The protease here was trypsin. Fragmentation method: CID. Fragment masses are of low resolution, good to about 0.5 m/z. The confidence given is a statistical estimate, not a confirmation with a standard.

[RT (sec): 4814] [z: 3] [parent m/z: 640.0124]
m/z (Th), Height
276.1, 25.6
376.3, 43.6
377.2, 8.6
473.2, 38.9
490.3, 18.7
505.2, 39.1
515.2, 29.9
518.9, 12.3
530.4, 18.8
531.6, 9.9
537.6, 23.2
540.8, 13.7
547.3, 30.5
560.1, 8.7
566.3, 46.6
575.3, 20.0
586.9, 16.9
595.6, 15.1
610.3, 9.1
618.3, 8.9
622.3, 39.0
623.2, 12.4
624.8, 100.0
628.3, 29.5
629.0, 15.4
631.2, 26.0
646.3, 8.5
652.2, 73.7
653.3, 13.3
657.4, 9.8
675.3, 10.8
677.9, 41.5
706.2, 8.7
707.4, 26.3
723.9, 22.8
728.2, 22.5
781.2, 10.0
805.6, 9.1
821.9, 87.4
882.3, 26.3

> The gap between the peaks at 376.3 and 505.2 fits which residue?
Taking the difference yields 128.9, in agreement with glutamate (E), residue mass 129.0.

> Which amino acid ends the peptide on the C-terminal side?
That is lysine (K).

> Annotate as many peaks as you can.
{"376.3": "y1", "505.2": "y2", "652.2": "y3", "518.9": "y7 2+", "781.2": "b4", "882.3": "b5", "490.3": "b6 2+", "540.8": "b7 2+", "707.4": "b10 2+", "575.3": "b8-H2O 2+", "624.8": "b9-H2O 2+", "622.3": "a3", "653.3": "y3 M+1"}

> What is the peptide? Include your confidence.
(+229.16)-FC(+57.02)LMTPTSVFEK(+229.16), probability 99%

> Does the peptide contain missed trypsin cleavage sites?
No site was missed.